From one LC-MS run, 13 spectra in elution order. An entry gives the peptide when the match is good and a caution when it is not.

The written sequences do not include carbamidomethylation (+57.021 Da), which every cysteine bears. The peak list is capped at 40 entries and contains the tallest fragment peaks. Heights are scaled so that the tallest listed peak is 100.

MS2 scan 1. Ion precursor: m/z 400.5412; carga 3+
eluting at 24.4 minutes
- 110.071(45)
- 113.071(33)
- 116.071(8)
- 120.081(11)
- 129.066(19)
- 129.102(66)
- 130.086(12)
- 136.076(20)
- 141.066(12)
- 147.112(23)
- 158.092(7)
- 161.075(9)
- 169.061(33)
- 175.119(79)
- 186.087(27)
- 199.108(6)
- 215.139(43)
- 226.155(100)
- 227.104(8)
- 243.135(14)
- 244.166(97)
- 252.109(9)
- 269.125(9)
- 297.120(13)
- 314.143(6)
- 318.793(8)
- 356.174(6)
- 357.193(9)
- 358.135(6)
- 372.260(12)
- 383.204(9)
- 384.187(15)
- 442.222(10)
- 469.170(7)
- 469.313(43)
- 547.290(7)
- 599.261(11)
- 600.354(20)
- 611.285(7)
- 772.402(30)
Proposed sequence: LEGQGDMPKPK
Reliability: 99%
Modifications: none | Formula: C51H86N14O17S | Protein match: Protein SGT1 homolog (ELF1, A0A5F9CKU2) | Residues: 228-238
Peaks accounted for:
129.102: y1-H2O
130.086: y1-NH3
147.112: y1
215.139: a2
226.155: y2-H2O
243.135: b2
244.166: y2
357.193: internal-MPK
358.135: internal-GQGD
372.260: y3
442.222: y8-NH3^2+
469.313: y4
600.354: y5
772.402: y7

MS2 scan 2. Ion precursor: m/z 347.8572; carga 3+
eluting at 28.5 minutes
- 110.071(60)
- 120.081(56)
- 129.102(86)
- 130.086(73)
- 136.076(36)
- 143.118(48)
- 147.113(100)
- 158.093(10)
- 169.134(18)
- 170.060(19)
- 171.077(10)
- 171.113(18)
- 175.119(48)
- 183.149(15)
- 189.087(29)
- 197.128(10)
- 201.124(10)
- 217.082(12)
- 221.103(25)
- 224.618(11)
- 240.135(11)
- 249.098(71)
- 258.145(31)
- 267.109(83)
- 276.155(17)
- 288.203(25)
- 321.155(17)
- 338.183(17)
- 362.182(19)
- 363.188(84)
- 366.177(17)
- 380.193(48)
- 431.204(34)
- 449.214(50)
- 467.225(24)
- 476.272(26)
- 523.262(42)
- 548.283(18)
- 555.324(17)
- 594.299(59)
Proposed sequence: EHLSVLSEK
Reliability: 99%
Modifications: none | Formula: C45H76N12O16
Peaks accounted for:
110.071: imm H
129.102: y1-H2O
130.086: y1-NH3
147.113: y1
189.087: internal-SE-CO
201.124: internal-LS
217.082: internal-SE
249.098: b2-H2O
258.145: y2-H2O
267.109: b2
276.155: y2
338.183: internal-HLS
362.182: b3-H2O
363.188: y3
380.193: b3
449.214: b4-H2O
467.225: b4
476.272: y4
548.283: b5-H2O

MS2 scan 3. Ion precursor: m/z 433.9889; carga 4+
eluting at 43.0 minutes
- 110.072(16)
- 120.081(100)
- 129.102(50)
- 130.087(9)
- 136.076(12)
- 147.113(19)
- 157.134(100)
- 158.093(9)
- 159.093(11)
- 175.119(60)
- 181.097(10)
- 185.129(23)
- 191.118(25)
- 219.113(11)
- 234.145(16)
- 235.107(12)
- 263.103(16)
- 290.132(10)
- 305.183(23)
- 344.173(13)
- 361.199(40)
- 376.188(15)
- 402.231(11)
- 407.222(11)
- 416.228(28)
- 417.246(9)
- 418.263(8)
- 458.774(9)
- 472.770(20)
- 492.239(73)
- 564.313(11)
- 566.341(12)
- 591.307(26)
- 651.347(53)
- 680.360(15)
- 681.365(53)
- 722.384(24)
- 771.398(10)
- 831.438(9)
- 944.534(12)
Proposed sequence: VKHDHTLIPTVMWR
Reliability: 90%
Modifications: none | Formula: C79H125N23O19S | Protein match: Neuronal cell adhesion molecule (NRCAM, A0A5F9DCZ1) | Residues: 569-582
Peaks accounted for:
110.072: imm H
158.093: y1-NH3
159.093: imm W
175.119: y1
344.173: y2-NH3
361.199: y2
407.222: b7-H2O^2+
416.228: b7^2+
472.770: b8^2+
492.239: y3
591.307: y4
771.398: y6-H2O
944.534: b8

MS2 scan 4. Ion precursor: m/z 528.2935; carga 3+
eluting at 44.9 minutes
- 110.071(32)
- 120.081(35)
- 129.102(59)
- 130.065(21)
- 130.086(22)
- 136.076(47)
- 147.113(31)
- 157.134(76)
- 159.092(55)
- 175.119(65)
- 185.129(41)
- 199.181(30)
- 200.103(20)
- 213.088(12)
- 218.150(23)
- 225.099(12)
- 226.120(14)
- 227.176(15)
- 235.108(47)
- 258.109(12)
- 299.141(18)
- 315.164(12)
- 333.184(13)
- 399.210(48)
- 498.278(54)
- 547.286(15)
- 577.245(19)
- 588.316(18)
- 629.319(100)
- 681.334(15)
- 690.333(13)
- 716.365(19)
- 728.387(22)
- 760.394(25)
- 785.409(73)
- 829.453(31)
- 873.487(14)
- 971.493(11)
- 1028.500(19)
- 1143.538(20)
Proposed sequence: ALKPQLELIDEDAK
Reliability: 90%
Modifications: none | Formula: C70H119N17O24 | Protein match: Microtubule associated protein 1B (MAP1B, A0A5F9DI35) | Residues: 737-750
Peaks accounted for:
129.102: y1-H2O
130.086: y1-NH3
147.113: y1
157.134: a2
185.129: b2
218.150: y2
315.164: y3-H2O
577.245: y5
690.333: y6
785.409: y7-H2O

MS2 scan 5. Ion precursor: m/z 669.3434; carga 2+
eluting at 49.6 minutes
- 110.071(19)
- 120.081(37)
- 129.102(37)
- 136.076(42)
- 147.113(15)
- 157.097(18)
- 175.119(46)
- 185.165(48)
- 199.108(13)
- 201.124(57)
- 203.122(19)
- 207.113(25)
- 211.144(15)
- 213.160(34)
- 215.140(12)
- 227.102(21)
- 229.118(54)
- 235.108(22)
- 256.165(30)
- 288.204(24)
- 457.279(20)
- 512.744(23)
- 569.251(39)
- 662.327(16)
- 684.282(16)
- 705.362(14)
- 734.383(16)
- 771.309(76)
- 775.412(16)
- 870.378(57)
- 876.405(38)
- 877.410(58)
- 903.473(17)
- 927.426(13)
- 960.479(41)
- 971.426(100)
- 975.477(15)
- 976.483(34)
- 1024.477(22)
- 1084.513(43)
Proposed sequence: VLTPEM[+15.9949]YAELR
Reliability: 99%
Modifications: oxidation on M6 | Formula: C59H96N14O19S | Protein match: Creatine kinase B-type (CKB, A0A5F9DLC0) | Residues: 77-87
Peaks accounted for:
136.076: imm Y
175.119: y1
185.165: a2
213.160: b2
288.204: y2
512.744: y8^2+
734.383: y6-CH4SO
927.426: y7
960.479: y8-CH4SO
1024.477: y8
Another precursor seems to contribute: VGVLTVSDSCFR/2 at m/z 670.34, with b2 157.097, b3 256.165, y4 569.251, y5 684.282, y6 771.309, y7 870.378, y8 971.426, y9 1084.513

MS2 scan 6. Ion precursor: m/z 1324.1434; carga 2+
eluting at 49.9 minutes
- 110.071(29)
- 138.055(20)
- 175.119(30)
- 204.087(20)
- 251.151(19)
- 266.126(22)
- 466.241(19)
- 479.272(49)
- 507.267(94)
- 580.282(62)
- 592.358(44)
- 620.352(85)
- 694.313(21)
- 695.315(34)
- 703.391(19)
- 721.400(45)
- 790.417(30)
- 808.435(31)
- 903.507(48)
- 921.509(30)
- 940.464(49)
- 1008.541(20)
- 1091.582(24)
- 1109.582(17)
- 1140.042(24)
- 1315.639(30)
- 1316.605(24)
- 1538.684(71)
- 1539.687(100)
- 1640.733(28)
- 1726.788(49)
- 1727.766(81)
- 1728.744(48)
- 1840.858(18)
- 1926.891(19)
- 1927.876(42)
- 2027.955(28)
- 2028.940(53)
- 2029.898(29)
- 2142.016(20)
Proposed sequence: LQGAHLTSISTPEEQDFVNNQYR
Reliability: 99%
Modifications: none | Formula: C114H175N33O40 | Protein match: Brevican (BCAN, G1U8W5) | Residues: 543-565
Peaks accounted for:
110.071: imm H
175.119: y1
251.151: internal-HL
266.126: internal-GAH
466.241: y3
479.272: a5
507.267: b5
580.282: y4
592.358: a6
620.352: b6
703.391: b7-H2O
721.400: b7
790.417: b8-H2O
808.435: b8
903.507: b9-H2O
921.509: b9
940.464: y7
1008.541: b10
1091.582: b11-H2O
1109.582: b11
1315.639: prec-NH3^2+
1538.684: y12
1539.687: y12 isotope
1726.788: y14
1926.891: y16
2027.955: y17

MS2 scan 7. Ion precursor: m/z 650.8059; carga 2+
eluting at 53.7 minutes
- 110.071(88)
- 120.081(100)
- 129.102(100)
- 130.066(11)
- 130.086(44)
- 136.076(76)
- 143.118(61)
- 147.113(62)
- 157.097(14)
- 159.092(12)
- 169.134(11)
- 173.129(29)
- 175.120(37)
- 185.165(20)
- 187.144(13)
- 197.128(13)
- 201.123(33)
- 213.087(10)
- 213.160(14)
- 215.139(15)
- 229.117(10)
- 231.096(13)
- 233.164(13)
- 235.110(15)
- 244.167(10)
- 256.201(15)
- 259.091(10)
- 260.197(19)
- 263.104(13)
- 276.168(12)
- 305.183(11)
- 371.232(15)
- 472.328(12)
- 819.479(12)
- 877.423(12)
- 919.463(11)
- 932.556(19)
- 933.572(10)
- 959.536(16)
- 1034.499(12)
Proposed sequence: EEFDSFLQSAK
Reliability: 90%
Modifications: none | Formula: C58H85N13O21 | Protein match: Amino acid transporter heavy chain SLC3A2 (SLC3A2, Q7YQK3) | Residues: 188-198
Peaks accounted for:
120.081: imm F
129.102: y1-H2O
130.086: y1-NH3
147.113: y1
201.123: y2-NH3
231.096: a2
259.091: b2
305.183: y3

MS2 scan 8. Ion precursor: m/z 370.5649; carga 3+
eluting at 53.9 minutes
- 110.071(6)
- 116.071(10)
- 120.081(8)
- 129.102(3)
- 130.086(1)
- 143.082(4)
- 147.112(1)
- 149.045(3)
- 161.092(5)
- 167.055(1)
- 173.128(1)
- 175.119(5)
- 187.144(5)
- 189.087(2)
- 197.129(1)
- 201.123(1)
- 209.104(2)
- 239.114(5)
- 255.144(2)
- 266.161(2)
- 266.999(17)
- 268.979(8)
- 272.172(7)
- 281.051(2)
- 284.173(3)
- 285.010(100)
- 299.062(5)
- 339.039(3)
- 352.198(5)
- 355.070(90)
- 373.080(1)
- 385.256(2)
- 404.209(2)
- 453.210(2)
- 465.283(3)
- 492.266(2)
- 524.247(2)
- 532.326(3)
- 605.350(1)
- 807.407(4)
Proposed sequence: THILLFLPR
Reliability: 90%
Modifications: none | Formula: C54H88N14O11 | Protein match: Protein disulfide-isomerase (P4HB, P21195) | Residues: 256-264
Peaks accounted for:
110.071: imm H
120.081: imm F
175.119: y1
239.114: b2
255.144: y2-NH3
272.172: y2
352.198: b3
385.256: y3
465.283: b4
532.326: y4

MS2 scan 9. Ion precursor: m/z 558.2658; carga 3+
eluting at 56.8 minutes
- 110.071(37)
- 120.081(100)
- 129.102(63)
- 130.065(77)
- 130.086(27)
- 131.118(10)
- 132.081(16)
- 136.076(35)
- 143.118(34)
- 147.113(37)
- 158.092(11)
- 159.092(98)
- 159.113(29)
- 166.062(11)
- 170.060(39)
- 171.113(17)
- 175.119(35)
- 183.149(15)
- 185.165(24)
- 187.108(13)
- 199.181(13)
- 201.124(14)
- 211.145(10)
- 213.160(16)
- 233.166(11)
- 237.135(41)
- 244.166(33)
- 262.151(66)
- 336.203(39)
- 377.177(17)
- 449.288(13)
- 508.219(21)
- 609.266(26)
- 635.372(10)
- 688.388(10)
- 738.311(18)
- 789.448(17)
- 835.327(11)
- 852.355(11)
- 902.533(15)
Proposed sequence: VHVLWWNETMDSR
Reliability: 99%
Modifications: none | Formula: C75H109N21O21S | Protein match: Nipsnap homolog 3A (NIPSNAP3A, G1SU01) | Residues: 194-206
Peaks accounted for:
110.071: imm H
158.092: y1-NH3
159.092: imm W
175.119: y1
237.135: b2
262.151: y2
336.203: b3
377.177: y3
449.288: b4
508.219: y4
609.266: y5
635.372: b5
738.311: y6
835.327: y7-NH3
852.355: y7

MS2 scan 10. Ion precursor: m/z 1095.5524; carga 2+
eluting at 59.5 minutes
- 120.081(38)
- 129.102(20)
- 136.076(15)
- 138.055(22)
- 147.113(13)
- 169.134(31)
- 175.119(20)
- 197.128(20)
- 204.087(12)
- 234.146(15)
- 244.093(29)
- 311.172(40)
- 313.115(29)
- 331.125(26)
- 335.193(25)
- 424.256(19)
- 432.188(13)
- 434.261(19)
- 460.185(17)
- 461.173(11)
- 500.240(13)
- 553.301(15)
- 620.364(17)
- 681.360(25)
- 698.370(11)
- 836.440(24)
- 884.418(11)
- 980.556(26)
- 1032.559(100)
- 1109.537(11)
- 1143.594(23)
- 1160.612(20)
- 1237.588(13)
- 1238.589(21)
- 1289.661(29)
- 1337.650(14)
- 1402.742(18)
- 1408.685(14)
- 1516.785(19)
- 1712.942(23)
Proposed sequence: QDSFPVNLEQPVTDSVVTSK
Reliability: 99%
Modifications: none | Formula: C95H152N24O35 | Protein match: Microtubule-associated protein (MAP2, A0A5F9CBQ4) | Residues: 497-516
Peaks accounted for:
120.081: imm F
129.102: y1-H2O
147.113: y1
169.134: internal-PV-CO
197.128: internal-PV
234.146: y2
244.093: b2
311.172: internal-PVN
313.115: b3-H2O
331.125: b3
335.193: y3
424.256: internal-PVNL
434.261: y4
460.185: b4-H2O
553.301: internal-PVNLE
620.364: y6
681.360: internal-PVNLEQ
836.440: y8
884.418: b8-NH3
1032.559: y10
1143.594: y11-NH3
1160.612: y11
1237.588: b11-H2O
1289.661: y12
1337.650: b12-NH3
1402.742: y13
1516.785: y14

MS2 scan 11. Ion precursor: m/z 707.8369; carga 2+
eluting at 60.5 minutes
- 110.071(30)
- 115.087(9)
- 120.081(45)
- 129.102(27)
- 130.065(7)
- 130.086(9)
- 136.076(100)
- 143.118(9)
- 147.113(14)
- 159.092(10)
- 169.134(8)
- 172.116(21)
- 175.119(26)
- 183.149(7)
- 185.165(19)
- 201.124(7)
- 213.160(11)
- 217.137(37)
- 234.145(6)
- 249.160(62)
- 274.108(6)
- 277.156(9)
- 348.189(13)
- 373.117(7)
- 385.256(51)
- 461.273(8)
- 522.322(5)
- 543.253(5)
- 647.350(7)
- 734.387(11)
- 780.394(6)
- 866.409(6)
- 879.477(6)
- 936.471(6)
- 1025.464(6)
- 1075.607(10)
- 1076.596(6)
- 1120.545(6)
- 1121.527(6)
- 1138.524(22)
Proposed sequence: YISDAMSWLNSK
Reliability: 99%
Modifications: none | Formula: C63H95N15O20S | Protein match: Heat shock 70 kDa protein 4L (HSPA4L, G1U0U5) | Residues: 906-917
Peaks accounted for:
129.102: y1-H2O
130.086: y1-NH3
136.076: imm Y
147.113: y1
159.092: imm W
201.124: internal-IS
234.145: y2
249.160: a2
277.156: b2
348.189: y3
461.273: y4
647.350: y5
734.387: y6
936.471: y8
1138.524: y10

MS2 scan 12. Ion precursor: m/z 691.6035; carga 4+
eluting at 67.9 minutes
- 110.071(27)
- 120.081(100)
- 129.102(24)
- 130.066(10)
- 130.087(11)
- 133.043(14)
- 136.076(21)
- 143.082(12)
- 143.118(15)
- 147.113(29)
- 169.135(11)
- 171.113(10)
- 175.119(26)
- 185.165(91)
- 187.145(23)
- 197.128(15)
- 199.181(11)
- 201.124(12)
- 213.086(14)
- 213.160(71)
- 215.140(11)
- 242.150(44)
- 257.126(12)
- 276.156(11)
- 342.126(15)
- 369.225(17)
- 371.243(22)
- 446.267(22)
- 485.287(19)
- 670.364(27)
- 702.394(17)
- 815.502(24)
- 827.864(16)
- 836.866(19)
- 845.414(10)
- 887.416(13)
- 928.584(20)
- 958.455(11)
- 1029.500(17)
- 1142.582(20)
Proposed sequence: AAVAPDEVSEVIFGHVLAAGCGQNPVR
Reliability: 90%
Modifications: only the fixed ones | Formula: C120H191N35O38S | Protein match: Acetyl-CoA acetyltransferase 2 (ACAT2, G1T671) | Residues: 45-71
Peaks accounted for:
110.071: imm H
120.081: imm F
133.043: imm C(cam)
143.082: b2
175.119: y1
242.150: b3
371.243: y3
485.287: y4
670.364: y6
887.416: y8
958.455: y9
1029.500: y10
1142.582: y11

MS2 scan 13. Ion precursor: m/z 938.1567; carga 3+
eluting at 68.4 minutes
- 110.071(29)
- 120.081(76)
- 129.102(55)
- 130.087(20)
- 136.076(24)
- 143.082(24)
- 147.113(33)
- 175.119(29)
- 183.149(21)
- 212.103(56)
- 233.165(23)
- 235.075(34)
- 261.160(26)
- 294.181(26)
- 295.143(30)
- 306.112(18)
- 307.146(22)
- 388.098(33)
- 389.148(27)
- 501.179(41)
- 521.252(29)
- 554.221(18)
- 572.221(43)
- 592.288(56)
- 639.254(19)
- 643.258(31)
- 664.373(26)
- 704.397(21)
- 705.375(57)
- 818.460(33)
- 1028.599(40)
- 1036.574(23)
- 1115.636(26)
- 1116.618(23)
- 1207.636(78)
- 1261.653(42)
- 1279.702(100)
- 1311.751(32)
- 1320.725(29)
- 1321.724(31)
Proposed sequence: NPTLFIFAENDSAIPLEHVSQLTQK
Reliability: 60%
Could also be: other - 40%
Peaks accounted for:
110.071: imm H
120.081: imm F
129.102: y1-H2O
130.087: y1-NH3
147.113: y1
212.103: b2
295.143: b3-H2O
704.397: y6
1279.702: y11

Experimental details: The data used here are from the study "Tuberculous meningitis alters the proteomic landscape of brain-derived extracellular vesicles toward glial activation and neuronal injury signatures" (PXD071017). Species: Oryctolagus cuniculus. Conditions of this sample: material: brain-derived extracellular vesicles. Digestion was done with trypsin. Mass spectrometer: Orbitrap Exploris 240.